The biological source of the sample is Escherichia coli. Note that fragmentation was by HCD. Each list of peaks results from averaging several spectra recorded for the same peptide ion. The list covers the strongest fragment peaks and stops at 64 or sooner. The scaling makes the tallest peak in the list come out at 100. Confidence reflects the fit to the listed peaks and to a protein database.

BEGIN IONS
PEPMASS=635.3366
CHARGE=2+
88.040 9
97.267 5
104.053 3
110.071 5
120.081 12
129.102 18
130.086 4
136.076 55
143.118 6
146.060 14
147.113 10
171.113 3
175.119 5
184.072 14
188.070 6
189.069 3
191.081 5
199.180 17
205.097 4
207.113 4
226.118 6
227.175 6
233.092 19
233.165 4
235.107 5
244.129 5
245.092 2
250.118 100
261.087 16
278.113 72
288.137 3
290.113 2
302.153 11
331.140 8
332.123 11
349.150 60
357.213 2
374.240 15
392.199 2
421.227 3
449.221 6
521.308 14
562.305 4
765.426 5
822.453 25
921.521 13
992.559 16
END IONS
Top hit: NYAVGMLFLNK (0.99)
Modifications: none; Molecular formula: C59H92N14O15S; Monoisotopic mass: 1268.6587 Da; Protein: Glutamate synthase [NADPH] large chain (gltB, P09831); Residues: 80-90; Organism: Escherichia coli; Order taken from the database: N1-Y2, M6-L7, L9-N10
Interpreted peaks:
y1 147.113
y3 374.240
y4 521.308
y6 765.426
y7 822.453
y8 921.521
y9 992.559
b2 278.113
b3 349.150
y1-H2O 129.102
y1-NH3 130.086
y2-NH3 244.129
y3-NH3 357.213
b2-NH3 261.087
b3-H2O 331.140
b3-NH3 332.123
a2 250.118
int(AV-CO) 143.118
int(AV) 171.113
int(GM) 189.069
int(YA-CO) 207.113
int(YA) 235.107
int(VGM) 288.137
int(GML) 302.153
int(MLF) 392.199
int(GMLF) 449.221
imm(M) 104.053
imm(F) 120.081
imm(Y) 136.076